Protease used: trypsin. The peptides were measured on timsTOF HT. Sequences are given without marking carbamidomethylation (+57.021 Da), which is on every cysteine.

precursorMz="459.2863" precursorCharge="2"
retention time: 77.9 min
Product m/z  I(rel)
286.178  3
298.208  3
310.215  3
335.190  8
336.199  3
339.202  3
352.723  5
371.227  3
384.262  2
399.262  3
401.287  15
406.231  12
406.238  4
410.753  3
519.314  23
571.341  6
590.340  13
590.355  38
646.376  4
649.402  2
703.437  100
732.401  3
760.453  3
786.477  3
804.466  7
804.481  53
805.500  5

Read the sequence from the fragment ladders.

Neutral mass 916.558 Da (precursor m/z 459.2863, 2+).

y ladder, starting at 19.018 for water plus a proton, read from the C-terminus:
y(n) 335.190: +316.172 = an unresolved gap
y(n) 406.231: +71.041 = A
y(n) 519.314: +113.083 = L/I
y(n) 590.355: +71.041 = A
y(n) 703.437: +113.082 = L/I
y(n) 804.481: +101.044 = T
From: last y ion; to: whole peptide (MH+); difference: 113.08 = L/I

Sequence with mass gaps: LTLALA<gap 316.172>. L = Leu or Ile.

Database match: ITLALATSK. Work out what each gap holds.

316.172 Da is TSK, whose residues add up to 316.175.
Peptide mass: 916.559 Da (calculated).

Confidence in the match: very high, 99%
Peak identities:
| m/z | ion |
|---|---|
| 286.178 | int(TLA) |
| 310.215 | b3-H2O+ |
| 335.190 | y3+ |
| 399.262 | b4+ |
| 406.231 | y4+ |
| 519.314 | y5+ |
| 590.355 | y6+ |
| 703.437 | y7+ |
| 786.477 | y8-H2O+ |
| 804.481 | y8+ |